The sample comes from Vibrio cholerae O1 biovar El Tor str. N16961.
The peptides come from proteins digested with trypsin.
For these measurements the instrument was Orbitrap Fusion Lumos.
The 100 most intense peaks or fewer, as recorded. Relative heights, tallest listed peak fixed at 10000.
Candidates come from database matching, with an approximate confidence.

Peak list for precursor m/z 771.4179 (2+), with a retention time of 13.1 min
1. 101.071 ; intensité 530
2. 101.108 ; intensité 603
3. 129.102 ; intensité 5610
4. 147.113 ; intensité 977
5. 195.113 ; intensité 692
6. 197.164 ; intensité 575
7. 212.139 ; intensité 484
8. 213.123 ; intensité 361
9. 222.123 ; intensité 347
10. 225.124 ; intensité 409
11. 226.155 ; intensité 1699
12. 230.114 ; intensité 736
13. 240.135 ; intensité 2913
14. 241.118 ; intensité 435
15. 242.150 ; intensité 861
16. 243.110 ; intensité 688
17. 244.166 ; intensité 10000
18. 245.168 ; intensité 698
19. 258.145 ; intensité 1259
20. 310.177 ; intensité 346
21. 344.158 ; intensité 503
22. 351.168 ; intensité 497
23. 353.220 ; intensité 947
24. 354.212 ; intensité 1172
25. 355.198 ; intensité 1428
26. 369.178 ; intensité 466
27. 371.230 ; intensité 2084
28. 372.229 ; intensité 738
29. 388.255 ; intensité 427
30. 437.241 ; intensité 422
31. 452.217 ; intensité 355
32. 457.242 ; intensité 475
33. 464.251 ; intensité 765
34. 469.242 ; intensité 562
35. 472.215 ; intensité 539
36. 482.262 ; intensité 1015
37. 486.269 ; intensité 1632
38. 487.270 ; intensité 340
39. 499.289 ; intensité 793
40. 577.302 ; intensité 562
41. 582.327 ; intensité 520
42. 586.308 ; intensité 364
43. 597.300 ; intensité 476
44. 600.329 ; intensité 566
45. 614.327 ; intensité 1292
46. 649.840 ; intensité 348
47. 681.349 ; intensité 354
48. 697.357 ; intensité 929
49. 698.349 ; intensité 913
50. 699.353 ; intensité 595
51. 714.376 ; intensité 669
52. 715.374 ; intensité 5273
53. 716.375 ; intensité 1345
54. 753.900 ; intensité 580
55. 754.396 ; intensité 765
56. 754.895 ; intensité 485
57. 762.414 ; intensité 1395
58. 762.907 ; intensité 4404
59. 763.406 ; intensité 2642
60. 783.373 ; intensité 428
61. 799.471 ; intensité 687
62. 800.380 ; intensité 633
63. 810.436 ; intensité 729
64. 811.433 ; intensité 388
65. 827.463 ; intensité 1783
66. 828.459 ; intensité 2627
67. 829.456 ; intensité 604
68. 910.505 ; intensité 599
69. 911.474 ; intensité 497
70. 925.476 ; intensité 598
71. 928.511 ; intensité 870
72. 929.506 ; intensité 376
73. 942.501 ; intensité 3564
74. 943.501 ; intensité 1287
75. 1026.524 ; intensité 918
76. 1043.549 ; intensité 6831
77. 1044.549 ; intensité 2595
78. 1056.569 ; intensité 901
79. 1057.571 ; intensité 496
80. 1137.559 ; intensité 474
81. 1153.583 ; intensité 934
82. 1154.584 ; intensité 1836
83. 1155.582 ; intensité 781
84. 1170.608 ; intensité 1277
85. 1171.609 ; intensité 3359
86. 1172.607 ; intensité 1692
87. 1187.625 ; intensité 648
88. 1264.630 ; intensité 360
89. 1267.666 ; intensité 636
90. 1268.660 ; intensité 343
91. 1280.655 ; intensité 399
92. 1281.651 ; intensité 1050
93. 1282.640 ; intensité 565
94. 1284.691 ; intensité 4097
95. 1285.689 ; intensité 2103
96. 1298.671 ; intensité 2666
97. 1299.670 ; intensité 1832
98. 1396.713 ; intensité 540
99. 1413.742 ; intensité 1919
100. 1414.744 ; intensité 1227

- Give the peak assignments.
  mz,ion
101.07,immonium Q
101.11,a1
129.10,y1-H2O
147.11,y1
226.16,y2-H2O
230.11,internal QT
240.14,b2-H2O
241.12,b2-NH3
242.15,internal LQ
243.11,internal QN
244.17,y2
245.17,y2 isotope
258.15,b2
344.16,internal QTN
353.22,b3-H2O
354.21,y3-H2O
355.20,y3-NH3
371.23,b3
457.24,internal LQTN
469.24,y4-NH3
472.22,internal TQNQ
482.26,b4-NH3
486.27,y4
487.27,y4 isotope
499.29,b4
577.30,b10-NH3++
582.33,b5-H2O
586.31,y10++
597.30,y5-NH3
614.33,y5
649.84,b11++
697.36,b6-NH3
698.35,y6-NH3
699.35,y6-NH3 isotope
714.38,b6
715.37,y6
716.38,y6 isotope
762.41,precursor-H2O++
762.91,precursor-NH3++
763.41,precursor-NH3++ isotope
799.47,a7
810.44,b7-NH3
811.43,b7-NH3 isotope
827.46,b7
828.46,y7
829.46,y7 isotope
910.51,b8-H2O
925.48,y8-NH3
928.51,b8
929.51,b8 isotope
942.50,y8
943.50,y8 isotope
1026.52,y9-NH3
1043.55,y9
1044.55,y9 isotope
1056.57,b9
1057.57,b9 isotope
1153.58,b10-NH3
1154.58,y10-NH3
1155.58,y10-NH3 isotope
1170.61,b10
1171.61,y10
1172.61,y10 isotope
1267.67,y11-NH3
1268.66,y11-NH3 isotope
1280.66,b11-H2O
1281.65,b11-NH3
1284.69,y11
1285.69,y11 isotope
1298.67,b11
1299.67,b11 isotope
1396.71,y12-NH3
1413.74,y12
1414.74,y12 isotope

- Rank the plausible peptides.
  KELQTNITQNQPK 99%

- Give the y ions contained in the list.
  y1, y2, y4, y5, y6, y7, y8, y9, y10, y11 and y12.

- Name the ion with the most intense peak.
  Assignment for m/z 244.166: y2, i.e. the last 2 residues (PK), charge 1+.

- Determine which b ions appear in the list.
  b2, b3, b4, b6, b7, b8, b9, b10 and b11.

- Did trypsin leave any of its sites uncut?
  Yes; the enzyme missed 1, after K1.